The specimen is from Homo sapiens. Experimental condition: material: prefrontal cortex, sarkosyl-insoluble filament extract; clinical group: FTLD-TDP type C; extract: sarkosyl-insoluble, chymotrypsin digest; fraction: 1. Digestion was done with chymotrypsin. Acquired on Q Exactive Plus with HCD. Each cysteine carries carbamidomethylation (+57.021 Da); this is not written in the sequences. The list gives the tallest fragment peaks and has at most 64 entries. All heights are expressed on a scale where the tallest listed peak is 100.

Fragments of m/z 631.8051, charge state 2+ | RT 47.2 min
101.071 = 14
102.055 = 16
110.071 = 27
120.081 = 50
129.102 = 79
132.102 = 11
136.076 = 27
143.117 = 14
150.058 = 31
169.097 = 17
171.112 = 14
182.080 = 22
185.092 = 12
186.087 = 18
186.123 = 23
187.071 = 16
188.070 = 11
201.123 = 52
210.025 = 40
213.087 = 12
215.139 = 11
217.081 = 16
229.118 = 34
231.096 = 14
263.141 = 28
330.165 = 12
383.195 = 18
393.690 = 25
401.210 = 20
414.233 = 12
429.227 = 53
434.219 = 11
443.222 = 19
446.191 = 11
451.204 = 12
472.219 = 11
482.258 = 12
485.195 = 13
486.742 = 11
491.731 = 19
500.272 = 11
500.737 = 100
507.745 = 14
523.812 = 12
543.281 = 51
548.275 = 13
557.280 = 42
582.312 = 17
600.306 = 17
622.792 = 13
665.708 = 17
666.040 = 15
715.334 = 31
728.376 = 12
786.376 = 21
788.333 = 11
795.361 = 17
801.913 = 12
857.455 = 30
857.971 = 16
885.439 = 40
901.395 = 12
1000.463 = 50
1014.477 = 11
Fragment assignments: 102.055: a1 | 150.058: y1 | 263.141: y2 | 393.690: b7(2+) | 414.233: int(KDAV) | 434.219: b8-H2O(2+) | 443.222: b8(2+) | 472.219: b4 | 491.731: b9-H2O(2+) | 500.737: b9(2+) | 548.275: y5 | 557.280: b10(2+) | 600.306: b5 | 622.792: prec-H2O(2+) | 715.334: b6 | 786.376: b7 | 885.439: b8 | 1000.463: b9
Candidate: ERDAKDAVDLM
How sure: secure, 99%
Precursor error: -1.3 ppm
Matched intensity: 34%
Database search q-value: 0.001
From protein: Serine hydrolase BPHL (BPHL, Q86WA6)
Location: 115-125
Observed mass: 1261.596 Da
Termini: one end was not made by the enzyme
Order not shown by the fragments: E1-A4